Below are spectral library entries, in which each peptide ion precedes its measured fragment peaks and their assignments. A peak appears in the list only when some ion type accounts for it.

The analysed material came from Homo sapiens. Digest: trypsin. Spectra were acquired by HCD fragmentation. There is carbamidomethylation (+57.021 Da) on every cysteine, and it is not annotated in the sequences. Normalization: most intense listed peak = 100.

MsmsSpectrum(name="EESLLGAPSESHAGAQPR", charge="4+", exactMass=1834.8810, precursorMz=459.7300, peaks={
    110.072: (16, "immonium H"),
    129.066: (4, "int(GA)"),
    143.118: (7, "int(LG-CO)"),
    157.098: (9, "int(PS-CO)"),
    167.082: (8, "int(PS-H2O)"),
    171.113: (12, "int(LG)"),
    173.129: (12, "int(SL-CO)"),
    175.119: (14, "y1+"),
    185.093: (14, "int(PS)"),
    199.071: (7, "int(ES-H2O)"),
    201.124: (9, "int(SL)"),
    217.082: (7, "int(ES)"),
    225.098: (16, "int(SH)"),
    226.119: (6, "int(QP)"),
    241.082: (10, "b2-H2O+"),
    255.145: (23, "y2-NH3+"),
    259.092: (9, "b2+"),
    272.172: (24, "y2+"),
    328.114: (16, "b3-H2O+"),
    368.696: (17, "y7++"),
    379.520: (27, "y11+++"),
    400.231: (7, "y3+"),
    401.167: (7, "int(PSES)"),
    412.212: (17, "y8++"),
    441.201: (18, "b4-H2O+"),
    467.729: (10, "y9-H2O++"),
    471.268: (9, "y4+"),
    476.730: (6, "y9++"),
    511.249: (9, "y10-H2O++"),
    520.252: (40, "y10++"),
    528.289: (93, "y5+"),
    538.224: (7, "int(PSESH)"),
    559.770: (4, "y11-H2O++"),
    568.776: (38, "y11++"),
    599.326: (100, "y6+"),
    609.261: (7, "int(PSESHA)"),
    611.304: (10, "b6-H2O+"),
    629.313: (8, "b6+"),
    736.385: (27, "y7+"),
    823.420: (23, "y8+"),
    952.461: (7, "y9+"),
    1039.497: (8, "y10+")
})
Probability: 0.99

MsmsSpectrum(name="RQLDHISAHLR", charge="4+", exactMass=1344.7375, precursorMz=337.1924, peaks={
    110.072: (100, "immonium H"),
    112.087: (4, "immonium R-NH3"),
    157.109: (5, "y1-H2O+"),
    175.119: (20, "y1+"),
    213.135: (21, "y3++"),
    223.155: (7, "int(HI-CO)"),
    248.653: (4, "y4++"),
    251.150: (4, "int(HI)"),
    253.093: (7, "int(DH)"),
    257.172: (3, "a2+"),
    268.140: (3, "b2-NH3+"),
    271.176: (3, "y2-NH3+"),
    278.496: (16, "y7+++"),
    285.167: (21, "b2+"),
    288.203: (44, "y2+"),
    292.169: (15, "y5++"),
    325.672: (12, "b5++"),
    332.689: (22, "prec-H2O++++"),
    332.941: (10, "prec-H2O++++ iso1"),
    348.711: (6, "y6++"),
    370.256: (4, "a3+"),
    381.225: (5, "b3-NH3+"),
    382.214: (5, "b6++"),
    398.251: (10, "b3+"),
    409.219: (3, "int(HISA)"),
    416.725: (18, "b7-H2O++"),
    417.241: (11, "y7++"),
    425.262: (11, "y3+"),
    425.730: (12, "b7++"),
    452.243: (8, "b8-H2O++"),
    461.249: (4, "b8++"),
    474.754: (3, "y8++"),
    496.251: (4, "b4-NH3+"),
    496.299: (7, "y4+"),
    513.278: (34, "b4+"),
    583.332: (37, "y5+"),
    632.327: (6, "b5-H2O+"),
    650.338: (14, "b5+"),
    696.416: (11, "y6+")
})
Probability: 0.99

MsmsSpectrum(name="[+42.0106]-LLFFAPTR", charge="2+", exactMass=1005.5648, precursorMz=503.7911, peaks={
    120.082: (27, "immonium F"),
    128.108: (3, "a1+"),
    156.103: (3, "b1+"),
    175.120: (10, "y1+"),
    233.166: (12, "int(LF-CO)"),
    261.161: (4, "int(LF)"),
    267.150: (8, "int(FF-CO)"),
    269.187: (30, "b2+"),
    295.146: (2, "int(FF)"),
    356.193: (20, "y3-NH3+"),
    373.221: (23, "y3+"),
    416.256: (4, "b3+"),
    444.259: (50, "y4+"),
    591.327: (100, "y5+"),
    738.396: (98, "y6+"),
    851.481: (8, "y7+")
})
Probability: 0.99